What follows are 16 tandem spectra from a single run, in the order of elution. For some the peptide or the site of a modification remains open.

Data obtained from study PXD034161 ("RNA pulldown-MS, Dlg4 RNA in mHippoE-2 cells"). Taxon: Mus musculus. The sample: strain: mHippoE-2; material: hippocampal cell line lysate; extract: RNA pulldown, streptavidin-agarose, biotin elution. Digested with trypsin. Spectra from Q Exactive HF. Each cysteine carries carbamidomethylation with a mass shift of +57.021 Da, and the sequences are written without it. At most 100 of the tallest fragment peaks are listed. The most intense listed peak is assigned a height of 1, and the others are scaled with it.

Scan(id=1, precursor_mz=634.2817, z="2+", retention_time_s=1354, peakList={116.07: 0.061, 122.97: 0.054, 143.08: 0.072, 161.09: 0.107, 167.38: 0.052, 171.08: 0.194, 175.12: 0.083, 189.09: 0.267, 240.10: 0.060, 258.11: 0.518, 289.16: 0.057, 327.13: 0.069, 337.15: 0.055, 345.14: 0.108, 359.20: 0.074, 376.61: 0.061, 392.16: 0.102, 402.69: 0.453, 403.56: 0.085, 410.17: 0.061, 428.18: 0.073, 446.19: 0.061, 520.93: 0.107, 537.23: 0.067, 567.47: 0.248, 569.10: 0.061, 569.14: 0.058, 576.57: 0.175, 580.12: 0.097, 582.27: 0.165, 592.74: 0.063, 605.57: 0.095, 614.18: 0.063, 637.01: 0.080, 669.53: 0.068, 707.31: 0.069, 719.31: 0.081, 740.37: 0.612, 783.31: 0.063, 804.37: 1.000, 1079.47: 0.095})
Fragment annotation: {"175.12": "y1 +R", "359.20": "y3 +PS", "707.31": "y7", "804.37": "y8 +P", "402.69": "y8++", "1079.47": "y11 +SST", "189.09": "b2 +ST", "740.37": "y8-CH4SO", "171.08": "b2-H2O", "258.11": "b3-H2O", "345.14": "b4-H2O", "446.19": "b5-H2O", "161.09": "a2"}
Candidate sequences:
1) STSSTPGM(ox)GSPSR, 0.90
Elemental formula: C48H82N16O22S | Share of listed intensity explained: 61%

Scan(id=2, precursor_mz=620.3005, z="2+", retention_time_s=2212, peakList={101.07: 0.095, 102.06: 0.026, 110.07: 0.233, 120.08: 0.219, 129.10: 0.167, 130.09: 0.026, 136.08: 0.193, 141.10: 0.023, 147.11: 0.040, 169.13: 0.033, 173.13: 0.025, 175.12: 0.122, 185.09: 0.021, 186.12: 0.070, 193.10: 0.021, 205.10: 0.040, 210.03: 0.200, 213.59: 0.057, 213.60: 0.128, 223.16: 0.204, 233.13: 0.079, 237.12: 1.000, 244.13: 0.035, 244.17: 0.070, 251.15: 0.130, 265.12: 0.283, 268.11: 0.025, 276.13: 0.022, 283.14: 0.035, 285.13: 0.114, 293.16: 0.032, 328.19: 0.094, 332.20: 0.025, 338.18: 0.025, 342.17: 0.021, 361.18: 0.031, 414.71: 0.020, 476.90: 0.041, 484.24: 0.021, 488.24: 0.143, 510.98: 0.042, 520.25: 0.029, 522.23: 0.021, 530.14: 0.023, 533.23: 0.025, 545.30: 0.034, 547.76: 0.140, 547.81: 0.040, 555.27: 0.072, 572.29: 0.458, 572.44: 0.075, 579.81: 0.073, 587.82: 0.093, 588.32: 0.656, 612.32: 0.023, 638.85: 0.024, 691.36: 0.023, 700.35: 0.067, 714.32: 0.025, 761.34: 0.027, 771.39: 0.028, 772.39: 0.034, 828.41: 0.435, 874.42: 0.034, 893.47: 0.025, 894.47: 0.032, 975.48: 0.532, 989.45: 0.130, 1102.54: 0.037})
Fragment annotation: {"175.12": "y1 +R", "338.18": "y2 +Y", "572.29": "y4 +PH", "700.35": "y5 +Q", "771.39": "y6 +A", "828.41": "y7 +G", "414.71": "y7++", "975.48": "y8 +F", "488.24": "y8++", "265.12": "b2 +TY", "555.27": "y4-NH3", "342.17": "y5-NH3++", "522.23": "b5-H2O", "237.12": "a2", "205.10": "internal-FG", "276.13": "internal-FGA", "101.07": "imm. Q", "110.07": "imm. H", "120.08": "imm. F", "136.08": "imm. Y"}
Candidate sequences:
1) TYFGAQPHYR, 0.99
Elemental formula: C58H78N16O15 | Share of listed intensity explained: 54%

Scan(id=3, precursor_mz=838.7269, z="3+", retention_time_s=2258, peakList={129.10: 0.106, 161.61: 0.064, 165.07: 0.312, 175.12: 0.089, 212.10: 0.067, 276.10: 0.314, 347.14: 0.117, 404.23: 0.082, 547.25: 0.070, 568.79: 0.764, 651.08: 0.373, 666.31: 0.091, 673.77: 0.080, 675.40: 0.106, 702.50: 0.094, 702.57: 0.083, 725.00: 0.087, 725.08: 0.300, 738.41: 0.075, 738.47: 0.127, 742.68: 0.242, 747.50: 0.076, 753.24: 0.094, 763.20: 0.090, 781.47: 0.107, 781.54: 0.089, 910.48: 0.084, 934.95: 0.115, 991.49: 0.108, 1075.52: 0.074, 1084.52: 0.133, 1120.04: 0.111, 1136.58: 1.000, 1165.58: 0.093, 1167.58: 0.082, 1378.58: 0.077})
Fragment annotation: {"175.12": "y1 +R", "910.48": "y8", "1136.58": "y10 +PE", "568.79": "y10++", "934.95": "y17++", "991.49": "y18++ +I", "1084.52": "y20++ +GE", "1120.04": "y21++ +A", "276.10": "b2 +M(ox)Q", "347.14": "b3 +A", "1075.52": "y20-H2O++", "212.10": "b2-CH4SO"}
Candidate sequences:
1) M(ox)QAGEIGEM(ox)KDGVPEGTQLQAHR, 0.90
Elemental formula: C102H168N32O38S2 | Share of listed intensity explained: 50%

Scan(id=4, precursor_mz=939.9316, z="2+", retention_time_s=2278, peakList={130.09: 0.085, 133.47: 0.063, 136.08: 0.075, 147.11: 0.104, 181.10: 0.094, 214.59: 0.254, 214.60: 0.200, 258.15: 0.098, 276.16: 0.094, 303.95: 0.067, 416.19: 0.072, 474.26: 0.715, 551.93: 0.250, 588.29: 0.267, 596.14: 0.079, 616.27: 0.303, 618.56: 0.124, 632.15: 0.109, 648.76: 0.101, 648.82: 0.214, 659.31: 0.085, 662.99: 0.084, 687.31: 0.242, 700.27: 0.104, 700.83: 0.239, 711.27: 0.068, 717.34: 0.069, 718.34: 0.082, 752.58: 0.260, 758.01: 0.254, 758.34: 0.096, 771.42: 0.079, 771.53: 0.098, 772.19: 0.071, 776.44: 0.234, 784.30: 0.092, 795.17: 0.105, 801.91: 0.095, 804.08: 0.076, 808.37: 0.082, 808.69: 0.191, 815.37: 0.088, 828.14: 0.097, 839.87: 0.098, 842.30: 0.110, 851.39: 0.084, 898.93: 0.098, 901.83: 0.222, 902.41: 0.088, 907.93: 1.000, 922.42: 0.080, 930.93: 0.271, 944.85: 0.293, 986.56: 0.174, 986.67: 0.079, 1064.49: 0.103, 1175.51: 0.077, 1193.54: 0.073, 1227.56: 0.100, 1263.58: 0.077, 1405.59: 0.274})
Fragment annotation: {"147.11": "y1 +K", "276.16": "y2 +E", "474.26": "y4 +PT", "588.29": "y5 +N", "717.34": "y6 +E", "1064.49": "y9 +SM(ox)I", "1263.58": "y11 +AQ", "700.83": "y12++ +H", "758.34": "y13++ +D", "839.87": "y14++ +Y", "616.27": "b5", "687.31": "b6 +A", "815.37": "b7 +Q", "902.41": "b8 +S", "1405.59": "b12", "130.09": "y1-NH3", "258.15": "y2-H2O", "1175.51": "y10-NH3", "1227.56": "b11-CH4SO", "659.31": "a6", "907.93": "prec-CH4SO++", "930.93": "prec-H2O++", "136.08": "imm. Y"}
Candidate sequences:
1) LSYDHAQSM(ox)IENPTEK, 0.99
Elemental formula: C79H123N21O30S | Share of listed intensity explained: 49%

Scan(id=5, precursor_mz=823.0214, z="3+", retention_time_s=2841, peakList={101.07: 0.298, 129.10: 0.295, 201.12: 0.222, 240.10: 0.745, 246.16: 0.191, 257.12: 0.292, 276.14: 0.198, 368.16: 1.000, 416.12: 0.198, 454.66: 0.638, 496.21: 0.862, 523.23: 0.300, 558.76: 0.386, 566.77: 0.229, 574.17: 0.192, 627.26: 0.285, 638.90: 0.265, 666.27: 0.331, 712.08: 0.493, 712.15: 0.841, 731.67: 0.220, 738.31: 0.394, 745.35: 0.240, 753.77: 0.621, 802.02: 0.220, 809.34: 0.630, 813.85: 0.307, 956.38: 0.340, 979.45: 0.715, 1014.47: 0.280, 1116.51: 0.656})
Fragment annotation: {"246.16": "y2 +AR", "738.31": "y6", "809.34": "y7 +A", "956.38": "y8 +M(ox)", "240.10": "b2 +(pyro)-QQ", "368.16": "b3 +Q", "496.21": "b4 +Q", "627.26": "b5 +M", "745.35": "y7-CH4SO", "101.07": "imm. Q"}
Candidate sequences:
1) (pyro)-QQQQMEQEKQELM(ox)ASM(ox)EEAR, 0.90
Elemental formula: C97H159N29O40S3 | Share of listed intensity explained: 39%

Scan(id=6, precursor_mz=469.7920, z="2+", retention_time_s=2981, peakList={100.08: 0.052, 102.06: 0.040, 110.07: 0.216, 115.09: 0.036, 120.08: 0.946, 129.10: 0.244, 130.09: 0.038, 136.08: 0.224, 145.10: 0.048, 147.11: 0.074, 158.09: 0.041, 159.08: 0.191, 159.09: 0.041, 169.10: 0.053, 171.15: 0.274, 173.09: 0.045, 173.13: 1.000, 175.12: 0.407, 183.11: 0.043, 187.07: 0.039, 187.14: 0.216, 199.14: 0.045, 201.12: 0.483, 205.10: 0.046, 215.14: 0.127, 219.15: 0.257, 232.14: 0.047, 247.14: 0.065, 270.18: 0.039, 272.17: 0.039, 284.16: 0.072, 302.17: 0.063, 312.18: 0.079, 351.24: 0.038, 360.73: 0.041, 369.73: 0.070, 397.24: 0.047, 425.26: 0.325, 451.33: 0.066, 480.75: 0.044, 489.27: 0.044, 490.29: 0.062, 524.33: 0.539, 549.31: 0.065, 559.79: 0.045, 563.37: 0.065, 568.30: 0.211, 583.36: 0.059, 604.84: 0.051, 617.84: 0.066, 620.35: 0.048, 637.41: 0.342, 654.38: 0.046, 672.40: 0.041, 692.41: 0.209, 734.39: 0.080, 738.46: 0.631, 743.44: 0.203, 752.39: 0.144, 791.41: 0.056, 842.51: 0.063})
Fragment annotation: {"175.12": "y1 +R", "312.18": "y2 +H", "425.26": "y3 +L", "524.33": "y4 +V", "637.41": "y5 +L", "738.46": "y6 +T", "369.73": "y6++", "201.12": "b2 +SL", "302.17": "b3 +T", "158.09": "y1-NH3", "360.73": "y6-H2O++", "183.11": "b2-H2O", "284.16": "b3-H2O", "397.24": "b4-H2O", "173.13": "a2", "187.14": "internal-LT-CO", "215.14": "internal-LT", "110.07": "imm. H"}
Candidate sequences:
1) SLTLVLHR, 0.99
Elemental formula: C42H75N13O11 | Share of listed intensity explained: 51%

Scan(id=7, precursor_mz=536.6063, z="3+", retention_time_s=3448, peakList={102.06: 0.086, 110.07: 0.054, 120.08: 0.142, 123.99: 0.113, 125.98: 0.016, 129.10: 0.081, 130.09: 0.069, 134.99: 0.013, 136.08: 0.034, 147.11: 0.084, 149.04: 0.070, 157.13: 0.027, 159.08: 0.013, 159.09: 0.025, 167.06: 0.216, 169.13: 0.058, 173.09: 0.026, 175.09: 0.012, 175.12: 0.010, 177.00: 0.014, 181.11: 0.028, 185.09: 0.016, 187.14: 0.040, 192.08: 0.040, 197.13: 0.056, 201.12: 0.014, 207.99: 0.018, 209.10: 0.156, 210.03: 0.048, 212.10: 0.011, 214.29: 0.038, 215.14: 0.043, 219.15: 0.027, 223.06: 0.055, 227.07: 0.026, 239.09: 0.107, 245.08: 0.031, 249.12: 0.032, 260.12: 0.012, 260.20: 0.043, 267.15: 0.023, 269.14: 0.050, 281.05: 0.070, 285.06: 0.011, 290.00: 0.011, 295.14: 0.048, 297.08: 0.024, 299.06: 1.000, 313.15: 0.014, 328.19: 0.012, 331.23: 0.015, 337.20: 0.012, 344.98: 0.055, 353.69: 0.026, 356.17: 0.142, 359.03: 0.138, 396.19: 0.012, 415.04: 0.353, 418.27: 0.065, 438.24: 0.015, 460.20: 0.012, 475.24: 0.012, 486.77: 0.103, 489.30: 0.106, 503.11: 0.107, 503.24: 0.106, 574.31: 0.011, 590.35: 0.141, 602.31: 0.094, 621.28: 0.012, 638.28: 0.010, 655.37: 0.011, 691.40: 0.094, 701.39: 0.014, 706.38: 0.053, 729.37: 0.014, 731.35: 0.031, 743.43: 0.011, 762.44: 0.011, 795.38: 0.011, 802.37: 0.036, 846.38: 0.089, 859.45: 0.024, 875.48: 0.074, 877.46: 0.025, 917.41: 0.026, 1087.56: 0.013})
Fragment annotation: {"147.11": "y1 +K", "260.20": "y2 +L", "331.23": "y3 +A", "418.27": "y4 +S", "489.30": "y5 +A", "590.35": "y6 +T", "691.40": "y7 +T", "762.44": "y8 +A", "877.46": "y9 +D", "209.10": "b2 +AH", "356.17": "b3 +F", "503.24": "b4 +F", "602.31": "b5 +V", "731.35": "b6 +E", "846.38": "b7 +D", "917.41": "b8 +A", "129.10": "y1-H2O", "130.09": "y1-NH3", "201.12": "y4-NH3++", "337.20": "y7-H2O++", "859.45": "y9-H2O", "1087.56": "y11-H2O", "181.11": "a2", "475.24": "a4", "574.31": "a5", "260.12": "internal-TAS", "102.06": "imm. E", "110.07": "imm. H", "120.08": "imm. F"}
Candidate sequences:
1) AHFFVEDATTASALK, 0.99
Elemental formula: C73H110N18O23 | Share of listed intensity explained: 33%

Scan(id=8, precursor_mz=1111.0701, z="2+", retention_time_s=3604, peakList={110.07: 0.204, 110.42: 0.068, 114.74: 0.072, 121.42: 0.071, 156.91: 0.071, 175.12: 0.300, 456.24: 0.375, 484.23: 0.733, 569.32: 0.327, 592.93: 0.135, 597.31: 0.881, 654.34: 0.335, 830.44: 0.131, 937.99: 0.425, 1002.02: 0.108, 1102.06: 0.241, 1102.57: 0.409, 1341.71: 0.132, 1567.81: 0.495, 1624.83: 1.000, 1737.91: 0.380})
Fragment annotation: {"175.12": "y1 +R", "830.44": "y7", "1341.71": "y12", "1567.81": "y14 +PE", "1624.83": "y15 +G", "1737.91": "y16 +L", "937.99": "y17++ +H", "1002.02": "y19++ +GA", "484.23": "b5", "597.31": "b6 +L", "654.34": "b7 +G", "456.24": "a5", "569.32": "a6", "1102.06": "prec-H2O++", "1102.57": "prec-NH3++", "110.07": "imm. H"}
Candidate sequences:
1) FAGAHLGPEGQNLVQEEVVAR, 0.90
Elemental formula: C97H153N29O31 | Share of listed intensity explained: 94%

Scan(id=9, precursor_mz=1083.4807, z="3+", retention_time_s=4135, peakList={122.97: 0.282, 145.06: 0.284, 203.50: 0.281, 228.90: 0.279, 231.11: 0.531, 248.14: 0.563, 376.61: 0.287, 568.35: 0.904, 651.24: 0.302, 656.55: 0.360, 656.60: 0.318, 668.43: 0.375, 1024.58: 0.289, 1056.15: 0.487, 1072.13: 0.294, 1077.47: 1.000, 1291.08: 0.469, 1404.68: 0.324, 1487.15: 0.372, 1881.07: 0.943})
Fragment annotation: {"568.35": "y5", "1024.58": "y9", "1404.68": "y12 +GCY", "1291.08": "y22++", "1487.15": "y25++ +DNY", "651.24": "b5-NH3", "248.14": "a2", "1077.47": "prec-H2O+++"}
Candidate sequences:
1) QFDNYGEEFTM(ox)HDTIGCYLDIDKGHVK, 0.60

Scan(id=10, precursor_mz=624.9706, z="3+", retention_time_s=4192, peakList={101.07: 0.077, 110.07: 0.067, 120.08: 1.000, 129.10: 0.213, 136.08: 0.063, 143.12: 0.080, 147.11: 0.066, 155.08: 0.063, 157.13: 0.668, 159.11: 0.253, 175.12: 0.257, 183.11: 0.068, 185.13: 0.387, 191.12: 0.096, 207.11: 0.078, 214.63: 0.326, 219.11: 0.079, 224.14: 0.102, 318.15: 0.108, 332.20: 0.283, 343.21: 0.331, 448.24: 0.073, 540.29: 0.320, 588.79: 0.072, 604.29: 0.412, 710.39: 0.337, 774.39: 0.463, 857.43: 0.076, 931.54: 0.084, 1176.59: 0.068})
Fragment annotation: {"175.12": "y1 +R", "343.21": "y3 +PA", "604.29": "y5 +NM(ox)", "774.39": "y7 +GI", "185.13": "b2 +AL", "332.20": "b3 +F", "540.29": "y5-CH4SO", "710.39": "y7-CH4SO", "857.43": "y8-CH4SO", "1176.59": "y11-CH4SO", "157.13": "a2", "191.12": "internal-FA-CO", "219.11": "internal-FA", "318.15": "internal-M(ox)GI", "120.08": "imm. F"}
Candidate sequences:
1) ALFATETFAM(ox)GINM(ox)PAR, 0.90
Elemental formula: C82H129N21O25S2 | Share of listed intensity explained: 74%

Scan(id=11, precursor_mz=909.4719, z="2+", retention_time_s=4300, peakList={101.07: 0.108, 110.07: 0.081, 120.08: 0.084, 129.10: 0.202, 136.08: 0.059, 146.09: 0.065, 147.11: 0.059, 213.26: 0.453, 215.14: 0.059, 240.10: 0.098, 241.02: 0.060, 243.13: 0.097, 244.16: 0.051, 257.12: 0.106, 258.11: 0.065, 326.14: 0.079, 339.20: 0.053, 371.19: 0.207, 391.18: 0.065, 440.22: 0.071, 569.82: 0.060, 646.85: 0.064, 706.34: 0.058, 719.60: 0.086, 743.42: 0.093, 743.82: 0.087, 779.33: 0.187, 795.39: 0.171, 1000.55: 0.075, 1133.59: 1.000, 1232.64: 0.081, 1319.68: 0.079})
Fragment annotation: {"391.18": "y3 +KED", "795.39": "y7", "1133.59": "y11", "1232.64": "y12 +V", "1319.68": "y13 +S", "243.13": "b2 +LE", "371.19": "b3 +Q", "215.14": "a2", "240.10": "internal-EQ-H2O", "257.12": "internal-QQ", "258.11": "internal-EQ", "339.20": "internal-VPAA", "101.07": "imm. Q", "120.08": "imm. F"}
Candidate sequences:
1) LEQQSVPAAVFGSLKED, 0.90
Elemental formula: C80H128N20O28 | Share of listed intensity explained: 55%

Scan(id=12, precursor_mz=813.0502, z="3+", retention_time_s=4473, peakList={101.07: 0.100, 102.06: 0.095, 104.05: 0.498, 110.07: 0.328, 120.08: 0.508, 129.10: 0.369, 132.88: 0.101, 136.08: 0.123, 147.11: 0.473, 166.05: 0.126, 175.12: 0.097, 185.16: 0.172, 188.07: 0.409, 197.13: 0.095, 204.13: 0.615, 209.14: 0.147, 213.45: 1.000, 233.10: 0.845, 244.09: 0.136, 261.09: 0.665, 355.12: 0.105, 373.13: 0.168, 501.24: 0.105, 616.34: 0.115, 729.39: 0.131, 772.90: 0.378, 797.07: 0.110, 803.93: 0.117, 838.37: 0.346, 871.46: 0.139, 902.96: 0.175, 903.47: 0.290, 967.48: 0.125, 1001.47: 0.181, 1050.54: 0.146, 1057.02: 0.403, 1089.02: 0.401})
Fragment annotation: {"147.11": "y1 +K", "204.13": "y2 +G", "616.34": "y11++", "729.39": "y13++ +PE", "772.90": "y14++ +S", "902.96": "y16++ +LM(ox)", "967.48": "y17++ +E", "1089.02": "y19++ +DQ", "261.09": "b2 +ME", "129.10": "y1-H2O", "1057.02": "y19-CH4SO++", "233.10": "a2", "244.09": "internal-DQ", "355.12": "internal-EDQ-H2O", "373.13": "internal-EDQ", "101.07": "imm. Q", "102.06": "imm. E", "104.05": "imm. M", "110.07": "imm. H", "120.08": "imm. F", "903.47": "y16++ M+1"}
Candidate sequences:
1) MEDQELM(ox)SPEHTLETVSFLGK, 0.90
Elemental formula: C104H165N25O38S2 | Share of listed intensity explained: 67%

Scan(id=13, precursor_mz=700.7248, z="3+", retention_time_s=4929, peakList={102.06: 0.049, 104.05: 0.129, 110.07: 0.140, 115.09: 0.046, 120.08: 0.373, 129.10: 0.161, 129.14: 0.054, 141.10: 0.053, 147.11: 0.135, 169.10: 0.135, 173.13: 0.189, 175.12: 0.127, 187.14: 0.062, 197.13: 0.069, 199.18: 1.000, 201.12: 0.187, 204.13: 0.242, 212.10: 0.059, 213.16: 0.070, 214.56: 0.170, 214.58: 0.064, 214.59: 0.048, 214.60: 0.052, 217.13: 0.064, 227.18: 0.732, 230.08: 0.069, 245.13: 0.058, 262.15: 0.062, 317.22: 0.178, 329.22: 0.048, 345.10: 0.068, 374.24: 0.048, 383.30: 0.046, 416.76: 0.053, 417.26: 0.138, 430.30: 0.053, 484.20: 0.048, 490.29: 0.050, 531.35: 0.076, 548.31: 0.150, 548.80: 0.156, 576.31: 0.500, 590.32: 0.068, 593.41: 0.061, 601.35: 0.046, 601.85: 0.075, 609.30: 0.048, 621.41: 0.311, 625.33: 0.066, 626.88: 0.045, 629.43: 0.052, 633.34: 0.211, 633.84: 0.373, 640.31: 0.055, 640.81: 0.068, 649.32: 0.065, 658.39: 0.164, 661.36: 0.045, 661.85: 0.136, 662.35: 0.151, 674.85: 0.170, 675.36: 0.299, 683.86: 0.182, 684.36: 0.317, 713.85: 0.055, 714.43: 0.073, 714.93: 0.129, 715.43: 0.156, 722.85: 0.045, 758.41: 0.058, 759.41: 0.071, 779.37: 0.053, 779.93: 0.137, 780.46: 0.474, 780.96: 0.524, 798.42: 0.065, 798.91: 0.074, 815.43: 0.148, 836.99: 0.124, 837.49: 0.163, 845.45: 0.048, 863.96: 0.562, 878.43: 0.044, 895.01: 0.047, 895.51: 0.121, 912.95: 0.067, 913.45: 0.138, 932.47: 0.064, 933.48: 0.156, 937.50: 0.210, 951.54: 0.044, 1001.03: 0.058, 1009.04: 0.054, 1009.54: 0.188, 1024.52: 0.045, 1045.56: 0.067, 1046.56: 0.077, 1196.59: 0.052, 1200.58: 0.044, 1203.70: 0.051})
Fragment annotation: {"147.11": "y1 +K", "204.13": "y2 +G", "317.22": "y3 +I", "430.30": "y4 +I", "531.35": "y5 +T", "815.43": "y15++", "863.96": "y16++ +P", "576.31": "y16+++", "937.50": "y17++ +F", "625.33": "y17+++", "227.18": "b2 +II", "374.24": "b3 +F", "129.10": "y1-H2O", "199.18": "a2", "484.20": "internal-PAAED", "102.06": "imm. E", "120.08": "imm. F"}
Candidate sequences:
1) IIFPAAEDKDQDLITIIGK, 0.99
Elemental formula: C96H158N22O30 | Share of listed intensity explained: 33%

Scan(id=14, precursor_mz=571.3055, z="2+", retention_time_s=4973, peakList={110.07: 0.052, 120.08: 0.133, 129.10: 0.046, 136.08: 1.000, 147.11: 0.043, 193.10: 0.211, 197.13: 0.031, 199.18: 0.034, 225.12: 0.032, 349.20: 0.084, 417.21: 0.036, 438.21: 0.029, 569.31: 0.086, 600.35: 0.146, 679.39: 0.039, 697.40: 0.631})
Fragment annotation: {"147.11": "y1 +K", "600.35": "y5", "697.40": "y6 +P", "349.20": "y6++", "225.12": "b2 +(pyro)-QL", "129.10": "y1-H2O", "197.13": "a2", "438.21": "internal-PPGW", "136.08": "imm. Y"}
Candidate sequences:
1) (pyro)-QLGYPPGWLK, 0.90
Elemental formula: C57H80N12O13 | Share of listed intensity explained: 78%

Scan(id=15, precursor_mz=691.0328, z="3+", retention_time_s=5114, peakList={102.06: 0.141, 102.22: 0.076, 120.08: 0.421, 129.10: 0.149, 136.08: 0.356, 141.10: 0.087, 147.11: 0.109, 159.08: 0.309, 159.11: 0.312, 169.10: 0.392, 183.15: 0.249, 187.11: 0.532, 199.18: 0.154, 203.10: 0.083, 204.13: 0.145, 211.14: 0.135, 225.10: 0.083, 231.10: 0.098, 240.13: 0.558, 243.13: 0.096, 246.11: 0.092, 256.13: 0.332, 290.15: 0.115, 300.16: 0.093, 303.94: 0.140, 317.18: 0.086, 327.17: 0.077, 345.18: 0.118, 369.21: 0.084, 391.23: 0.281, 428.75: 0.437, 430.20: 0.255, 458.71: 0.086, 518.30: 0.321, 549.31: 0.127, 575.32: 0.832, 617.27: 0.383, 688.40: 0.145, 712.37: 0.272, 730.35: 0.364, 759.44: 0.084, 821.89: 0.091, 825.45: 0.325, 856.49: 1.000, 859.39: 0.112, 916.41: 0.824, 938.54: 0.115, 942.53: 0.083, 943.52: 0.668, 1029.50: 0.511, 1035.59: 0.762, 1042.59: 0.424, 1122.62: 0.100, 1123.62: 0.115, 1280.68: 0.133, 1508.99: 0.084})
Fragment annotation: {"147.11": "y1 +K", "391.23": "y3 +PF", "575.32": "y5 +PS", "688.40": "y6 +L", "759.44": "y7 +A", "856.49": "y8 +P", "428.75": "y8++", "943.52": "y9 +S", "1042.59": "y10 +V", "225.10": "b2 +SH", "617.27": "b6", "730.35": "b7 +I", "859.39": "b8 +E", "430.20": "b8++", "916.41": "b9 +G", "458.71": "b9++", "1029.50": "b10 +I", "129.10": "y1-H2O", "141.10": "internal-PA-CO", "159.08": "internal-TG", "159.11": "internal-VS-CO", "169.10": "internal-PA", "183.15": "internal-LP-CO", "187.11": "internal-VS", "211.14": "internal-LP", "243.13": "internal-IE", "246.11": "internal-STG", "256.13": "internal-SPA", "300.16": "internal-IEG", "369.21": "internal-SPAL", "102.06": "imm. E", "120.08": "imm. F"}
Candidate sequences:
1) SHSTGFIEGIVSPALPSPFK, 0.99
Elemental formula: C96H147N23O28 | Share of listed intensity explained: 69%

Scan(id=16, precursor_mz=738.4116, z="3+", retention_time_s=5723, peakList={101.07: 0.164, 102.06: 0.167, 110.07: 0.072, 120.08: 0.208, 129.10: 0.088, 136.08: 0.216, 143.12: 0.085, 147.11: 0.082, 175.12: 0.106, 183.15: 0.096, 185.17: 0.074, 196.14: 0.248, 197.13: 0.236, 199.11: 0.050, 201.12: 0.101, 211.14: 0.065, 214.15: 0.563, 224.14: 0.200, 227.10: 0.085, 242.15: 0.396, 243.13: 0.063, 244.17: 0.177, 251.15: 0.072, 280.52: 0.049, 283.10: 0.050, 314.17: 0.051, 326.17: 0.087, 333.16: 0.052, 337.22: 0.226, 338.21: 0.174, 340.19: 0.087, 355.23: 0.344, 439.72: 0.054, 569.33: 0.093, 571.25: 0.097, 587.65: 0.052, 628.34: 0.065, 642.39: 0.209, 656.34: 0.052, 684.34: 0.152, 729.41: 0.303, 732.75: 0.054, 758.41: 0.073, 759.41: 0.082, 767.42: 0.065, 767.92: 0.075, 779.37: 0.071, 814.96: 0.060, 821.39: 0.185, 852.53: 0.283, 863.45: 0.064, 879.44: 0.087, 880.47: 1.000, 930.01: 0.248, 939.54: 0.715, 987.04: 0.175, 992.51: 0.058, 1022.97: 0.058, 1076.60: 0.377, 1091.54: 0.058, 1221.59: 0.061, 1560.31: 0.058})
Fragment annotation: {"175.12": "y1 +R", "729.41": "y6", "939.54": "y8 +PI", "1076.60": "y9 +H", "767.42": "y13++", "880.47": "y15++ +PE", "930.01": "y16++ +V", "242.15": "b2 +QI", "355.23": "b3 +L", "758.41": "y13-H2O++", "224.14": "b2-H2O", "337.22": "b3-H2O", "338.21": "b3-NH3", "101.07": "a1", "214.15": "a2", "732.75": "prec-NH3+++", "183.15": "internal-PI-CO", "197.13": "internal-VP", "199.11": "internal-PE-CO", "201.12": "internal-SL", "211.14": "internal-PI", "227.10": "internal-PE", "243.13": "internal-EL", "251.15": "internal-IH", "326.17": "internal-VPE", "340.19": "internal-PEL", "571.25": "internal-PELCA", "684.34": "internal-PELCAI", "102.06": "imm. E", "110.07": "imm. H", "767.92": "y13++ M+1"}
Candidate sequences:
1) QILVPELCAIHPIPASLWR, 0.90
Elemental formula: C103H165N27O25S | Share of listed intensity explained: 67%